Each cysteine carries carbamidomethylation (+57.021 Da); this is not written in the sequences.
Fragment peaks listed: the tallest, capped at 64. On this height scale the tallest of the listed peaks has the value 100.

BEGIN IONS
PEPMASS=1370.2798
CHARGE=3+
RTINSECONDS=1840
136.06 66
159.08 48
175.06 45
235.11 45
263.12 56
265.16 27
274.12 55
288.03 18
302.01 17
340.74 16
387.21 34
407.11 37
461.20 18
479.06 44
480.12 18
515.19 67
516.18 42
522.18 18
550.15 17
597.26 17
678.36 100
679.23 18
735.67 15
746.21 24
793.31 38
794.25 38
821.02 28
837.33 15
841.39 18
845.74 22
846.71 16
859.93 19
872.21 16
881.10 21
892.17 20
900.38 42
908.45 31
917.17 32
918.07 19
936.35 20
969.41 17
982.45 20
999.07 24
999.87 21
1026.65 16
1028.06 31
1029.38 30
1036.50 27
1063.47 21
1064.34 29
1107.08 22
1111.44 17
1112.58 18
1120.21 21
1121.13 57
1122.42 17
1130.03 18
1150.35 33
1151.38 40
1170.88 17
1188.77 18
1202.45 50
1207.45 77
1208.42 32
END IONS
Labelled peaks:
- imm. Y, 136.06
- imm. W, 159.08
- y1, 175.06
- a2, 235.11
- b2, 263.12
- y2, 274.12
- y3, 387.21
- b4-H2O, 461.20
- b4, 479.06
- b4 isotope, 480.12
- y4, 515.19
- y5, 678.36
- y5 isotope, 679.23
- y6, 793.31
- b14^2+, 859.93
- b8, 900.38
- y7, 908.45
- b16^2+, 999.07
- y8, 1036.50
- b17^2+, 1063.47
- b18-H2O^2+, 1111.44
- y9, 1150.35
- b19^2+, 1202.45
- y10, 1207.45
- y10 isotope, 1208.42
Ranked matches:
1) VYTDVNAHKPDEYWDYENYVVDWGNQDDYQLVR, 0.99
PTMs: none
Chemical formula: C186H254N46O61
Mass error: -0.3 ppm
Intensity explained: 53%
Backbone bonds with an ion: 17 of 32
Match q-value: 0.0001
Source protein: Casein kinase II subunit alpha (CkIIalpha, P08181)
Order not shown by the fragments: V1-Y2, T3-D4, V5-H8, K9-W14, D15-Y16, N18-Y19, V20-W23

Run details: Organisms in this study: Drosophila melanogaster and Homo sapiens. Experimental condition: strain: S2. Protein cleavage by trypsin. Note that the instrument was Orbitrap Fusion. MS2 resolution: low (0.5 m/z tolerance).